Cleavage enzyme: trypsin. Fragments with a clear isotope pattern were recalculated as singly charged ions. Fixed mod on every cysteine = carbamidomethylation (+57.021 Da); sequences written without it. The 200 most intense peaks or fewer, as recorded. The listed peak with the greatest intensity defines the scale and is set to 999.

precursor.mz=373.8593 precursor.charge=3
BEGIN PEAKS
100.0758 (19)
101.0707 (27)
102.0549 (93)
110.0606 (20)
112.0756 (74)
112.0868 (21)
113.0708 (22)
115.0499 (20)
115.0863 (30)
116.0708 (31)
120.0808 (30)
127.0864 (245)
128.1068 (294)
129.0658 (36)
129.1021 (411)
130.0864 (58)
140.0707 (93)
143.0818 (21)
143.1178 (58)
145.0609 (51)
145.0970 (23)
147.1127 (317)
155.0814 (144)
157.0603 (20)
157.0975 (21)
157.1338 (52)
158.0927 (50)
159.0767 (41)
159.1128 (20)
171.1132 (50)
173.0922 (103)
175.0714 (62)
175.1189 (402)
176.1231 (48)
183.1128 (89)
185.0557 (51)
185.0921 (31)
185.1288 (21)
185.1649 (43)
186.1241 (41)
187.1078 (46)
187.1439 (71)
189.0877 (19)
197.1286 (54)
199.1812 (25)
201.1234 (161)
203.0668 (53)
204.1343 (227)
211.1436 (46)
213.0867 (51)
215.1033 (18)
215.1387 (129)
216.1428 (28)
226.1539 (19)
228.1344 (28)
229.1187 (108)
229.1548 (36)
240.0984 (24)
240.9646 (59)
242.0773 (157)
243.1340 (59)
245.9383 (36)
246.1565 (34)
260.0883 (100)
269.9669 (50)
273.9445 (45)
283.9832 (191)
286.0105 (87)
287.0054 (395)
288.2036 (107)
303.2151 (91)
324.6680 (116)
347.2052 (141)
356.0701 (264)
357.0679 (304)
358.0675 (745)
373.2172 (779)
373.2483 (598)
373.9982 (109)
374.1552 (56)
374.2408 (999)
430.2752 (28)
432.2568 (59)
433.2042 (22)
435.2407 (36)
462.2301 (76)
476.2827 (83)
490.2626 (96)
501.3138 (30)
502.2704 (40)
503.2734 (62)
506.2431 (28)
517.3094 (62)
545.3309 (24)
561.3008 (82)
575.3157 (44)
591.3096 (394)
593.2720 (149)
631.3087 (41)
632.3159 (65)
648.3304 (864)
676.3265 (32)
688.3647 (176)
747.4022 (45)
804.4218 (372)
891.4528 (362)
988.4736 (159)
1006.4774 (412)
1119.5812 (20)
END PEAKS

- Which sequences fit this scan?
  VSEGVASATNGK, 98%

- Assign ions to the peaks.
  147.1127 is y1 | 204.1343 is y2 | 490.2626 is y5 | 648.3304 is y7 | 324.6680 is y7++ | 747.4022 is y8 | 804.4218 is y9 | 187.1078 is b2 | 129.1021 is y1-H2O | 130.0864 is y1-NH3 | 186.1241 is y2-H2O | 631.3087 is y7-NH3 | 159.1128 is a2 | 102.0549 is imm E

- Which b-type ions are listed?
  b2.

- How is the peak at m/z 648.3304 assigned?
  The identity of the m/z 648.3304 peak is y7: the last 7 residues (ASATNGK), charge 1+.

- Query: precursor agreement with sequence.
  The expected m/z is 373.8595, making the error -0.6 ppm.